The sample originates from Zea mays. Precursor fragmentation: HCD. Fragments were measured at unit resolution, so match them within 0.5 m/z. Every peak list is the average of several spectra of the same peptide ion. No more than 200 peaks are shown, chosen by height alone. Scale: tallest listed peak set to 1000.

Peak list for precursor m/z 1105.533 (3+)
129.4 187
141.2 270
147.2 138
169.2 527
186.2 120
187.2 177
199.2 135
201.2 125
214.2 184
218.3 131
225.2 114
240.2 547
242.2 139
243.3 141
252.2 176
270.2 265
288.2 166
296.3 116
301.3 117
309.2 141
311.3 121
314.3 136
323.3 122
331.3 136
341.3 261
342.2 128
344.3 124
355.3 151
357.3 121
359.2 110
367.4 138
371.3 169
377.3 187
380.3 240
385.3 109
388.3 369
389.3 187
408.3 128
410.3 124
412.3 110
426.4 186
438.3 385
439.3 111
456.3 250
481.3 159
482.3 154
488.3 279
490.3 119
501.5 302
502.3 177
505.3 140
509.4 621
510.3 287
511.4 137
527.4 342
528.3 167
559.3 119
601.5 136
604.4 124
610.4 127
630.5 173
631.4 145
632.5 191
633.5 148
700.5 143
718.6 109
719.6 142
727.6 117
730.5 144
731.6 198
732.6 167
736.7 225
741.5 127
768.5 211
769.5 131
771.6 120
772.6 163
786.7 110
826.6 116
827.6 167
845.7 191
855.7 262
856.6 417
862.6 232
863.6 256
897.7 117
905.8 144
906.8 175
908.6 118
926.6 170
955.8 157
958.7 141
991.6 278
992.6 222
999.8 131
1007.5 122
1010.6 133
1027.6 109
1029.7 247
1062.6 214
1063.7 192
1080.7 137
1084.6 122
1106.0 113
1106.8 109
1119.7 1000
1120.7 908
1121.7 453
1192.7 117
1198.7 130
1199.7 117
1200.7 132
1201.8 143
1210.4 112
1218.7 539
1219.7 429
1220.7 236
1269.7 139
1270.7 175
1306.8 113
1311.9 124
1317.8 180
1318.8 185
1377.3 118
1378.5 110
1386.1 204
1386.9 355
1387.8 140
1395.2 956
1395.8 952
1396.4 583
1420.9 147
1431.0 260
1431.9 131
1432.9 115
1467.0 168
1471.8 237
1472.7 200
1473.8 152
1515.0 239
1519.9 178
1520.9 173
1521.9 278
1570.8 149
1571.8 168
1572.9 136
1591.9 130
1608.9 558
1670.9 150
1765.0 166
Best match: ADTPAAPASDFLHSATGNASDVVGAEMTELGLAK [0.99]
Mods: none
Backbone bonds with an ion: 20 of 33
Order not fixed by the main ion series: A1-D2, P7-A19
Fragment annotation:
| m/z | ion |
|---|---|
| 147.2 | y1 |
| 169.2 | b2-H2O |
| 187.2 | b2 |
| 201.2 | y2-NH3 |
| 218.3 | y2 |
| 270.2 | b3-H2O |
| 288.2 | b3 |
| 314.3 | y3-NH3 |
| 331.3 | y3 |
| 371.3 | y4-NH3 |
| 385.3 | b4 |
| 388.3 | y4 |
| 438.3 | b5-H2O |
| 439.3 | b5-H2O 13C |
| 456.3 | b5 |
| 501.5 | y5 |
| 509.4 | b6-H2O |
| 510.3 | b6-H2O 13C |
| 527.4 | b6 |
| 630.5 | y6 |
| 731.6 | y7 |
| 862.6 | y8 |
| 991.6 | y9 |
| 992.6 | y9 13C |
| 999.8 | b21++ |
| 1062.6 | y10 |
| 1119.7 | y11 |
| 1200.7 | y12-H2O or y24-H2O++ |
| 1218.7 | y12 |
| 1219.7 | y12 13C |
| 1317.8 | y13 |
| 1318.8 | y13 13C |
| 1395.2 | y28++ |
| 1432.9 | y14 |
| 1519.9 | y15 |
| 1520.9 | y15 13C |